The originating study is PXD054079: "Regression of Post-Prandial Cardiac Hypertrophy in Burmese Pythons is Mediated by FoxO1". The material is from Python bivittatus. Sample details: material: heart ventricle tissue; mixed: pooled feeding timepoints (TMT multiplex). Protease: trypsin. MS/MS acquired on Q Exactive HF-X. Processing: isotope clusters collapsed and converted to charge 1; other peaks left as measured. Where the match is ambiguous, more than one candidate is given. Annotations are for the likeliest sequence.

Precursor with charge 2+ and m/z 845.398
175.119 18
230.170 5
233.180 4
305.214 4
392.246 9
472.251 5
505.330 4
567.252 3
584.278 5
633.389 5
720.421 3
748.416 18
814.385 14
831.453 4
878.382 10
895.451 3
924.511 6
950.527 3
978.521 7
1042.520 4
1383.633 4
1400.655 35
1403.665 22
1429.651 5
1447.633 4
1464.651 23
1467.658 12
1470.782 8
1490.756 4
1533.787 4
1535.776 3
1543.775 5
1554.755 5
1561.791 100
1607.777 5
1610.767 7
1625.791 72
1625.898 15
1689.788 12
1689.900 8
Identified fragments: y1 (175.119), b1 (392.246), b2 (505.330), b3 (633.389), b4 (748.416), b5 (895.451), b6 (1042.520), b9 (1400.655), y5-CH4SO (584.278), y7-CH4SO (878.382), b5-CH4SO (831.453), b6-CH4SO (978.521), b9-NH3 (1383.633), a4 (720.421), precursor (1689.788), intact tag (305.214)
Interpretation: [TMTpro]-SIQDM[Oxidation]FPNM[Oxidation]DR, very high
PTMs: a TMTpro tag on the N-terminus, oxidation on M5 and oxidation on M9
Formula: C64[13C]7H113N17[15N]2O24S2
Matched intensity: 30%
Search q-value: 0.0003
Protein: Toll-interacting protein (TOLLIP, A0A9F2WKG6)
Protein positions: 236-246
Organism: Python bivittatus
Precursor neutral mass: 1688.781 Da
Order not shown by the fragments: P7-M9